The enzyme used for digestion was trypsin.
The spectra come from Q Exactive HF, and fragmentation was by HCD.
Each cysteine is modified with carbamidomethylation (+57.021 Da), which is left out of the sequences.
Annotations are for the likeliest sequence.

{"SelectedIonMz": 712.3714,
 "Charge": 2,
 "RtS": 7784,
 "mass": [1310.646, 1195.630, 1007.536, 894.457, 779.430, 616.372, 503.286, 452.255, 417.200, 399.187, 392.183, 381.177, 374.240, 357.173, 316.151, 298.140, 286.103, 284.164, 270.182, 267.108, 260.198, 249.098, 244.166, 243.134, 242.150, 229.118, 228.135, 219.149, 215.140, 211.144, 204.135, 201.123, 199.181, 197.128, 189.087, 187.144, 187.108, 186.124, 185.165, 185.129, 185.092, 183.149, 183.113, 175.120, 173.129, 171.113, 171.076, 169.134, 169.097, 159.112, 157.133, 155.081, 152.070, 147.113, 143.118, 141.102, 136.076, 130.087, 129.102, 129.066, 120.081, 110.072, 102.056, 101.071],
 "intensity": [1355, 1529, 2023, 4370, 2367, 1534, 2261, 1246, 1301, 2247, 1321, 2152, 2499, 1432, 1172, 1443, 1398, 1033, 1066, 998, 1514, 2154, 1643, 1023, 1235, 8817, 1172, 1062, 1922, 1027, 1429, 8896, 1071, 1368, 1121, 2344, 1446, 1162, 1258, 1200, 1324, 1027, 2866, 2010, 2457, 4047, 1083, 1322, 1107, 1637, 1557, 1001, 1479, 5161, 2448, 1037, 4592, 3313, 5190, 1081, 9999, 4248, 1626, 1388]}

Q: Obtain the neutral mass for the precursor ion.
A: Result 1422.728 Da; calc: (m/z − 1.00728) × 2.

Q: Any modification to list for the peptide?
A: Negative.

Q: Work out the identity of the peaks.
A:
immonium E 102.056
y1-H2O 129.102
y1-NH3 130.087
immonium Y 136.076
y1 147.113
int ST-H2O 171.076
int TI-CO 187.144
int ST 189.087
int TI-H2O 197.128
a2 201.123
int TI 215.140
int NL 228.135
b2 229.118
int LE 243.134
y2 260.198
b3-H2O 298.140
b3 316.151
y3 374.240
int IDY 392.183
b4-H2O 399.187
b4 417.200
y4 503.286
y5 616.372
y6 779.430
y7 894.457
y8 1007.536
y10 1195.630
y11 1310.646

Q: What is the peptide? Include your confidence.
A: IDSTIDYLENLK, high, 99%

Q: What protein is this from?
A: Perilipin-1 homolog (plin-1, A8WHP8, Caenorhabditis elegans), residues 336 to 347.

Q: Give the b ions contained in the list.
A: b2, b3 and b4.

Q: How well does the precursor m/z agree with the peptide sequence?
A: Taking 712.3694 as the calculated m/z, the error equals +2.8 ppm.